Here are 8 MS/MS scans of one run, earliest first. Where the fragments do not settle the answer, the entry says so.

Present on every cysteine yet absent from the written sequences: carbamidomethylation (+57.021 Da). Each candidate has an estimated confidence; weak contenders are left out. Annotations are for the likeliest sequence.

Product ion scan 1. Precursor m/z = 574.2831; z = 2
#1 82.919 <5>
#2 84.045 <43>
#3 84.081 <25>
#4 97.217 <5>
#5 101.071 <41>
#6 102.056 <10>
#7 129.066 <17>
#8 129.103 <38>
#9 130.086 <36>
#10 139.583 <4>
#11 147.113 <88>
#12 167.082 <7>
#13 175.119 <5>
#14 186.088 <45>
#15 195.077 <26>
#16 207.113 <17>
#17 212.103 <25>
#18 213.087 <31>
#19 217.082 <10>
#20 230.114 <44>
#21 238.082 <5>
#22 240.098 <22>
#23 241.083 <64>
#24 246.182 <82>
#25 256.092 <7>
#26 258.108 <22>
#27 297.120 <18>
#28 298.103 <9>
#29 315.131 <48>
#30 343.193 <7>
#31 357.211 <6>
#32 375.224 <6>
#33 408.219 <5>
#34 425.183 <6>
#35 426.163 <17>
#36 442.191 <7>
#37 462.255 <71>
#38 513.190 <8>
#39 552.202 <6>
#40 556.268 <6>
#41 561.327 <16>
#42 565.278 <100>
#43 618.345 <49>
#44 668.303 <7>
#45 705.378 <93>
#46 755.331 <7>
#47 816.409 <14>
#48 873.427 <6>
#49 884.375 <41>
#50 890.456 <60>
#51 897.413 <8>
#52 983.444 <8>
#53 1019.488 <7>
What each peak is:
precursor-H2O++: 565.278
y7: 705.378
y1: 147.113
y2: 246.182
y4: 462.255
b2-NH3: 241.083
y9: 890.456
y6: 618.345
b3: 315.131
internal-GQ: 186.088
a2: 230.114
Imm-E-H2O: 84.045
a1: 101.071
b9-H2O: 884.375
y1-H2O: 129.103
y1-NH3: 130.086
Imm-K-NH3: 84.081
b2: 258.108
b2-H2O: 240.098
b3-H2O: 297.120
b4-NH3: 426.163
y5: 561.327
y8-NH3: 816.409
Imm-E: 102.056
internal-SE: 217.082
b3-NH3: 298.103
b10-H2O: 983.444
b5-NH3: 513.190
b7-H2O: 668.303
b8-H2O: 755.331
y10: 1019.488
y3: 375.224
y9-NH3: 873.427
b4-H2O: 425.183
y3-H2O: 357.211
y8-H2O++: 408.219
Putative IDs:
* QEGQSGVSEVK | almost certain
Monoisotopic mass: 1146.5517 Da
Species: Myxococcus xanthus

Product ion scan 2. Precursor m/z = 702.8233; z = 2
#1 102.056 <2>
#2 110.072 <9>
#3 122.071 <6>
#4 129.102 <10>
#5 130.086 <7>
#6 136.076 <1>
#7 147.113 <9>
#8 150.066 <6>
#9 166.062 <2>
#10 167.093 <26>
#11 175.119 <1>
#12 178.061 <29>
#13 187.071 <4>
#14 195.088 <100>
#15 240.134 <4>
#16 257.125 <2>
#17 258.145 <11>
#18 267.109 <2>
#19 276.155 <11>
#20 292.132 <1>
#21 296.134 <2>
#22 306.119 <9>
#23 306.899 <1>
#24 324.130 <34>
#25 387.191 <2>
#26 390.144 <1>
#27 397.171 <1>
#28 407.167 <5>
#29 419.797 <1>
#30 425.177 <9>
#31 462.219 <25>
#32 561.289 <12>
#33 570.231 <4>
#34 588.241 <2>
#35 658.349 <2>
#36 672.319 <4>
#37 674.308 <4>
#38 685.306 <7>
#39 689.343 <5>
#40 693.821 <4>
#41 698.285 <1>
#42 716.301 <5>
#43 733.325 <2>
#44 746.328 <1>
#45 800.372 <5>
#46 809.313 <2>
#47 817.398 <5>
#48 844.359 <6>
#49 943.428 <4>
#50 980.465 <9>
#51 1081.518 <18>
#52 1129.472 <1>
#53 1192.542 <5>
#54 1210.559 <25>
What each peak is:
b2: 195.088
b3: 324.130
a2: 167.093
y4: 462.219
y10: 1210.559
y9: 1081.518
y5: 561.289
y2: 276.155
y2-H2O: 258.145
y1-H2O: 129.102
b3-H2O: 306.119
y8: 980.465
y1: 147.113
Imm-H: 110.072
b4: 425.177
y1-NH3: 130.086
b7: 844.359
y7: 817.398
y7-NH3: 800.372
y10-H2O: 1192.542
y6: 689.343
b4-H2O: 407.167
b6: 716.301
y6-NH3: 672.319
internal-GE: 187.071
precursor-H2O++: 693.821
b5-H2O: 570.231
y11++: 674.308
b8: 943.428
internal-HE: 267.109
b5: 588.241
Imm-E: 102.056
internal-QQ: 257.125
y3-H2O: 387.191
a3: 296.134
Imm-Y: 136.076
internal-YQ: 292.132
b6-H2O: 698.285
Putative IDs:
* GHETYQQVGEEK | almost certain
Monoisotopic mass: 1403.6317 Da
Species: Myxococcus xanthus

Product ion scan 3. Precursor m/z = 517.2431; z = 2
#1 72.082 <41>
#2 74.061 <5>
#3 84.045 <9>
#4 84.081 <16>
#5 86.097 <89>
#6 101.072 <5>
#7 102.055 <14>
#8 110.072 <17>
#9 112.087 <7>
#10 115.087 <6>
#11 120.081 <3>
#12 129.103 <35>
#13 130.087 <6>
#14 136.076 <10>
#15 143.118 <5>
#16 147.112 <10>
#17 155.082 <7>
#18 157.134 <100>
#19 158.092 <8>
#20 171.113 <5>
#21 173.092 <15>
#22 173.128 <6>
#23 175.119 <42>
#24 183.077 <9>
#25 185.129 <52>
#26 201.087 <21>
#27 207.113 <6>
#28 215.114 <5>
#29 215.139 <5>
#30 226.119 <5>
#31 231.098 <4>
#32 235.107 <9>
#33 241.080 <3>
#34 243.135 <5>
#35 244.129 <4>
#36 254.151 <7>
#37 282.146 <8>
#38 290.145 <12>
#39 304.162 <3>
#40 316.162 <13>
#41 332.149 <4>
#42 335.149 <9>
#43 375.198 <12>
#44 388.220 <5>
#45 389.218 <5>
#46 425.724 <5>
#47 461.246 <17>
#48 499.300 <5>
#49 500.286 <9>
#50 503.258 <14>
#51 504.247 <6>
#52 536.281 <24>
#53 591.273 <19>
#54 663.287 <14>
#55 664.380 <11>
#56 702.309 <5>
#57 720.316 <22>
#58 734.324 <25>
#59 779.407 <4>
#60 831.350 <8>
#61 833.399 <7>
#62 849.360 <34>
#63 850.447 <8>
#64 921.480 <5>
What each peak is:
a2: 157.134
Imm-L/I: 86.097
b2: 185.129
y1: 175.119
y7: 849.360
y6: 720.316
internal-EA: 201.087
y5: 591.273
internal-EA-CO: 173.092
Imm-E: 102.055
y3: 375.198
internal-EA-H2O: 183.077
Imm-E-H2O: 84.045
y1-NH3: 158.092
y7-H2O: 831.350
Imm-R-NH3: 112.087
y4: 504.247
internal-LE: 243.135
y6-H2O: 702.309
internal-LE-CO: 215.139
y2: 304.162
Putative IDs:
* ALEESEAER | almost certain
Monoisotopic mass: 1032.4724 Da
Species: Myxococcus xanthus

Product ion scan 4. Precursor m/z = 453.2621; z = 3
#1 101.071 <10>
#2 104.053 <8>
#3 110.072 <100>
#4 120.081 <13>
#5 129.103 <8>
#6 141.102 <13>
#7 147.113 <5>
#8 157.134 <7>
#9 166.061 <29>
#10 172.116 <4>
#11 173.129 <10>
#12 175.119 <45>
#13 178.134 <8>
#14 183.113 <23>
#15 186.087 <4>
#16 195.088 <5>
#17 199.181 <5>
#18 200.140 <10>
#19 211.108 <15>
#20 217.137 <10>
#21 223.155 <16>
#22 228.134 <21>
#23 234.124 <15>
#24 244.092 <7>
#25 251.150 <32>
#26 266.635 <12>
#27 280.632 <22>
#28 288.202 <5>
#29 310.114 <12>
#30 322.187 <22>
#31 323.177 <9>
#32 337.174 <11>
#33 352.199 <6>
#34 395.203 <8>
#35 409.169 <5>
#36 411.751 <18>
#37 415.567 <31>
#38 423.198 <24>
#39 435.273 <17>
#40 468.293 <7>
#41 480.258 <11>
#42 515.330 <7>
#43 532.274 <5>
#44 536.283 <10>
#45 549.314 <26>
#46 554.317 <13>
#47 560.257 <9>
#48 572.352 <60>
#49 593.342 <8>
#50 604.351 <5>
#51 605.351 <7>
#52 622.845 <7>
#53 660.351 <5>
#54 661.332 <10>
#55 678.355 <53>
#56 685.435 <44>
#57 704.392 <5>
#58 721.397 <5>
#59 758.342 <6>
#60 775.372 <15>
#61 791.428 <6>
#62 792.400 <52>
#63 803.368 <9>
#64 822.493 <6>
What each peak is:
Imm-H: 110.072
y5: 572.352
y1: 175.119
y6: 685.435
b2: 251.150
y11+++: 415.567
b4: 423.198
y7++: 411.751
a2: 223.155
y10++: 554.317
internal-HGD: 310.114
b6++: 337.174
Imm-Q: 101.071
b5: 536.283
a4: 395.203
y11++: 622.845
y8++: 468.293
y4: 515.330
y7: 822.493
y2: 288.202
Putative IDs:
* IHGDLHLGQVLR | almost certain
Monoisotopic mass: 1356.7626 Da
Species: Myxococcus xanthus
Another precursor seems to contribute: LNENLFR, charge 2, m/z 453.25; its peaks: b2 228.134, y2 322.187, y3 435.273, y4 549.314, y5 678.355, y6 792.400

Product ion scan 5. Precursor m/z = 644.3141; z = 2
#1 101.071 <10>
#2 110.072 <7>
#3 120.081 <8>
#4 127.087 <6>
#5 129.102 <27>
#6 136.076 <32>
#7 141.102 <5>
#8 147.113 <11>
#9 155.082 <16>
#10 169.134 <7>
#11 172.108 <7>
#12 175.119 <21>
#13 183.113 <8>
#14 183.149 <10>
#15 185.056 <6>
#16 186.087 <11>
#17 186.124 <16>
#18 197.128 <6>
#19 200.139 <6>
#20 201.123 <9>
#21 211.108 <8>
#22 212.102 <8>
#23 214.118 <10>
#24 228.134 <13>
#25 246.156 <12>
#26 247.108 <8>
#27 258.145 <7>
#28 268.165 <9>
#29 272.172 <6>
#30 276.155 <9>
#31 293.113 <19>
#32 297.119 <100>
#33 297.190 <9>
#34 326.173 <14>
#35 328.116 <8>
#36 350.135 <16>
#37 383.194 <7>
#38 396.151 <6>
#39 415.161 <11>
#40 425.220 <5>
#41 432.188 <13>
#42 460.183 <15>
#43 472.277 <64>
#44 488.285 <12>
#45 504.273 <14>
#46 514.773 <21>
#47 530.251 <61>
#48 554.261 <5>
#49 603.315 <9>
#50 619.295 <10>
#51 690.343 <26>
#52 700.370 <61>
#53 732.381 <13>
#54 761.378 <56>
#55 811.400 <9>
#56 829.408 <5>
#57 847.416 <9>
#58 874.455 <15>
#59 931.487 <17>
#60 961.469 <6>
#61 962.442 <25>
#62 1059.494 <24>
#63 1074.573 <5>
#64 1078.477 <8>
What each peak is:
y7: 761.378
y6: 690.343
y1: 175.119
y10++: 514.773
y9: 931.487
y4: 488.285
y2: 246.156
y5: 603.315
b2-H2O: 185.056
b5-H2O: 396.151
Putative IDs:
* DSGPGLASDLEAR | almost certain
Monoisotopic mass: 1286.6103 Da
Species: Myxococcus xanthus

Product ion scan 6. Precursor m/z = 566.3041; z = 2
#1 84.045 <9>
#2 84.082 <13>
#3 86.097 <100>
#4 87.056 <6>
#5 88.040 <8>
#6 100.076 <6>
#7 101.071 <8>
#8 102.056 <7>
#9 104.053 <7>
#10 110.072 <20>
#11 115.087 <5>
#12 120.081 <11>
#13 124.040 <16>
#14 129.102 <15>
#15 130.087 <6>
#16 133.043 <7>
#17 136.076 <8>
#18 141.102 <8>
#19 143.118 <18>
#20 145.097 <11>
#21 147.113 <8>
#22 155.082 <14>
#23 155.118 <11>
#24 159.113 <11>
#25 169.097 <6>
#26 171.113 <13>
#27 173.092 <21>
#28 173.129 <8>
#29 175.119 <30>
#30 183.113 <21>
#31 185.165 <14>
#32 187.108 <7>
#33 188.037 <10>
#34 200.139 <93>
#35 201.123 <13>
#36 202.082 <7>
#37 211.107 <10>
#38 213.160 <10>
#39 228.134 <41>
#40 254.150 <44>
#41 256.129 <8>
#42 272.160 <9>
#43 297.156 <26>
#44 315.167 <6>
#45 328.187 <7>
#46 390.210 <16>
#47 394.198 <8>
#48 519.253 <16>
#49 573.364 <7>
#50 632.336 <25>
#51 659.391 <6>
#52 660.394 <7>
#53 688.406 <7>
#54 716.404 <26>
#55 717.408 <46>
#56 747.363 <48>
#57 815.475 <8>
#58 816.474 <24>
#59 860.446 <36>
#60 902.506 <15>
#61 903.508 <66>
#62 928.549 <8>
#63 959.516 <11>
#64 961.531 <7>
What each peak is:
Imm-L/I: 86.097
y7: 747.363
b3-H2O: 254.150
y8: 860.446
y1: 175.119
y6: 632.336
b2: 173.092
y5: 519.253
y4: 390.210
b2-H2O: 155.082
y9: 959.516
a2: 145.097
Imm-E-H2O: 84.045
b3: 272.160
Imm-D: 88.040
Imm-E: 102.056
internal-VLD: 328.187
Putative IDs:
* ATVLDLEGSAR | almost certain
Monoisotopic mass: 1130.5932 Da
Species: Myxococcus xanthus
Another precursor seems to contribute: NLSVGSGLQVR, charge 2, m/z 565.32; its peaks: b2 228.134, b3 315.167, y7 716.404, y8 815.475, y9 902.506

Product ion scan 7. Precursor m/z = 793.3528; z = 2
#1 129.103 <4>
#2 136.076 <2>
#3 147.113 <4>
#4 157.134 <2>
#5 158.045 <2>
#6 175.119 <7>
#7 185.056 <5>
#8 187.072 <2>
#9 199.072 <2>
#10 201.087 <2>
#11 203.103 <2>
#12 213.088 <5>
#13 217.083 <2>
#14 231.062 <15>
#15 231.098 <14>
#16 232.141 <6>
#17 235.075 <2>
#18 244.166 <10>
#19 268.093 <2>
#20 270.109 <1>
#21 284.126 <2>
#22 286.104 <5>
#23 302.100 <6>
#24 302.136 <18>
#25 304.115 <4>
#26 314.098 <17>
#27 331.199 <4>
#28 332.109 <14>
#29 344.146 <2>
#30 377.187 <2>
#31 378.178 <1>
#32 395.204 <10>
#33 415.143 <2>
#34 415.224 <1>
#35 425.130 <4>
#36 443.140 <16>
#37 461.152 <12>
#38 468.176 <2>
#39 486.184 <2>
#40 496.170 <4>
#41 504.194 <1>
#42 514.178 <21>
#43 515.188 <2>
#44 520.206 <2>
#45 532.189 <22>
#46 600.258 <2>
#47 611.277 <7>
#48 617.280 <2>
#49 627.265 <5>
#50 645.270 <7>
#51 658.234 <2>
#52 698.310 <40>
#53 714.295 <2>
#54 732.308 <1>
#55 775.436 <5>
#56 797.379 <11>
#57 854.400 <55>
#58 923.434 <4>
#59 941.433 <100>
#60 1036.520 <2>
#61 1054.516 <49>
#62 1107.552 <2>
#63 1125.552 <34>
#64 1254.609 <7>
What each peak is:
y12-H2O++: 698.310
b3: 302.136
y1: 175.119
y2: 232.141
b3-H2O: 284.126
Putative IDs:
* TAETFDADGWM[+15.9949]IGR | about even
* TEATFDADGWM[+15.9949]IGR | less likely
The peaks leave doubt about the order of one residue pair.

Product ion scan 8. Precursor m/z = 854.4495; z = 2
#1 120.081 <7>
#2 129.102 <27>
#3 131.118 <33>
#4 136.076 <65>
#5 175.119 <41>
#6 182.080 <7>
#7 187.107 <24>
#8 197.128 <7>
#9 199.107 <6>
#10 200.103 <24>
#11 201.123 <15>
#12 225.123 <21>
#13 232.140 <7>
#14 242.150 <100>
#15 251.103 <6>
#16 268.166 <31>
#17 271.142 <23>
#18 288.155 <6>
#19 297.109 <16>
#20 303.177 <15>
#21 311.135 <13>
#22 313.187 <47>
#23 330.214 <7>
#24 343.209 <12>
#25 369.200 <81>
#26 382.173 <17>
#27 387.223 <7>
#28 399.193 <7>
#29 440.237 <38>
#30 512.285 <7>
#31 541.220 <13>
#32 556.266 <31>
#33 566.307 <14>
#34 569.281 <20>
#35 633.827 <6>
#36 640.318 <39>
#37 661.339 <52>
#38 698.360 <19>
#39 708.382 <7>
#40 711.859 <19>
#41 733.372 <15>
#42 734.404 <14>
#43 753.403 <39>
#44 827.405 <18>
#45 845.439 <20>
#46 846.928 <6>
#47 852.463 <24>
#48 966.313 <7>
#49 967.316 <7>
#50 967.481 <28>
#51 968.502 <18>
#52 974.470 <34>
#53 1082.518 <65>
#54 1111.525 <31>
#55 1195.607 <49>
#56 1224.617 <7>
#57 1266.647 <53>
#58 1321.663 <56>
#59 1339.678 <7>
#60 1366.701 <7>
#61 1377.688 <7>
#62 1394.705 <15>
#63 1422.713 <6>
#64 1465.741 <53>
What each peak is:
y3: 369.200
y11: 1321.663
y11++: 661.339
y1: 175.119
y8: 974.470
y9: 1111.525
b3-H2O: 268.166
y9++: 556.266
b2: 187.107
precursor-H2O++: 845.439
y6: 698.360
y12++: 711.859
y7: 827.405
y10: 1224.617
b4: 387.223
y2: 232.140
b12: 1339.678
Imm-F: 120.081
internal-SVT: 288.155
y12: 1422.713
Putative IDs:
* VSVTPLHFELTDHGR | highly likely
Monoisotopic mass: 1706.8740 Da
Species: Myxococcus xanthus
Another precursor seems to contribute: LQAQALDDVLAEHQR, charge 2, m/z 853.94; its peaks: b2 242.150, y2 303.177, b3 313.187, y3 440.237, b5 512.285, y4 569.281, y5 640.318, y6 753.403, y7 852.463, y9 1082.518, y10 1195.607, y11 1266.647, y12 1394.705, y13 1465.741

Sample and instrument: Material from Myxococcus xanthus DK 1622 was analysed. The sample: strain: DK1622 derivative. The digest was prepared with trypsin. The peptides were measured on Q Exactive.